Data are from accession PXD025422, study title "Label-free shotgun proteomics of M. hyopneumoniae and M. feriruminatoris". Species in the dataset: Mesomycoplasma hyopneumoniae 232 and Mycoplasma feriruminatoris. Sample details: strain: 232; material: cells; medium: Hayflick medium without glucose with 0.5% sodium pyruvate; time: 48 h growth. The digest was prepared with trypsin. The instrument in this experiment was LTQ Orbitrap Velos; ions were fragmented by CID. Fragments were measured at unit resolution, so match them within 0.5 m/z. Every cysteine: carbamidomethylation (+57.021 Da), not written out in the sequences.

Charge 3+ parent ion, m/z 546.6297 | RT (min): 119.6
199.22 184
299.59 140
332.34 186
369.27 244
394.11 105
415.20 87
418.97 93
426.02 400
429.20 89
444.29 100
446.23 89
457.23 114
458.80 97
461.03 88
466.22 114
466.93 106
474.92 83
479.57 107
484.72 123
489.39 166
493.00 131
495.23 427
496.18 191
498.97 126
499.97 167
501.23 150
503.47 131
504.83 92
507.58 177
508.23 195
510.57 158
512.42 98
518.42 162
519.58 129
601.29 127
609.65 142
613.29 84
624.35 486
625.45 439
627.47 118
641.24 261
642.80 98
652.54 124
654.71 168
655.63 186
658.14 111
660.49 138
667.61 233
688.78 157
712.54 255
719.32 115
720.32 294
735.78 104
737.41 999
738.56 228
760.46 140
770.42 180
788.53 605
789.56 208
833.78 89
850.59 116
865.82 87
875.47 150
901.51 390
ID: VDLIEAFILEYGQK
Match probability: 99%
Runners-up: none found
PTMs: none
Precursor mass error: -2.4 ppm
Explained intensity: 40%
Bond coverage: 7 of 13
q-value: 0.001
Protein: Endo-1,4-beta-glucanase (celM, Q601F0)
Residues: 335-348
Organism: Mesomycoplasma hyopneumoniae
Order taken from the database: V1-D2, L3-A6, G12-K14
Peak labels:
mz,ion
332.34,y3
426.02,y7 2+
495.23,y4
496.18,y4 isotope
624.35,y5
641.24,b6
712.54,y12 2+
737.41,y6
738.56,y6 isotope
788.53,b7
789.56,b7 isotope
850.59,y7
901.51,b8